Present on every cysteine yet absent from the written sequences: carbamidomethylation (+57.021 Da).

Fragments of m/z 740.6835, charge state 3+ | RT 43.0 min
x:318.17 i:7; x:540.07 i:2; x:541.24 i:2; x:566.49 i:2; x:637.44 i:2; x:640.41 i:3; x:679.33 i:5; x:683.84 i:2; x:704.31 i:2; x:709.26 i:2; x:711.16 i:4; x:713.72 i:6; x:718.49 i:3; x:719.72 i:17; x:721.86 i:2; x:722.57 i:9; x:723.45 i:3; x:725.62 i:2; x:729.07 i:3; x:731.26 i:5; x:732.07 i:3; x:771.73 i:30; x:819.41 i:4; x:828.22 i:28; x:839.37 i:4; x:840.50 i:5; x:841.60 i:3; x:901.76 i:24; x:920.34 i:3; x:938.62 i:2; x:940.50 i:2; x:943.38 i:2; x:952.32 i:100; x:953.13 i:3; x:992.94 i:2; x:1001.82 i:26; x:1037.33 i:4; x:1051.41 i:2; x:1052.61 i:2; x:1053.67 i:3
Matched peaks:
ion	m/z
b3	318.17
b6	679.33
b7-H2O	718.49
y12(2+)	771.73
y13(2+)	828.22
y14(2+)	901.76
y15(2+)	952.32
y16(2+)	1001.82
Best match: M(ox)AVTFIGNNTCIQEM(ox)FRR
Probability: 0.90
Mods: oxidation on M1 and oxidation on M15; Formula: C93H150N28O29S3; Calculated mass: 2219.0286 Da; Protein's organism: Trypanosoma brucei; Observed mass: 2219.029 Da; Order taken from the database: M1-A2, G7-R18

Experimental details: Species of origin: Trypanosoma brucei. Recorded for this sample: material: bloodstream-form cells, affinity-purified protein complexes; extract: tandem affinity purification eluate. Proteolysis was carried out with trypsin. Acquisition details: instrument LTQ Orbitrap, fragmentation CID. Fragment m/z values are accurate only to about 0.5.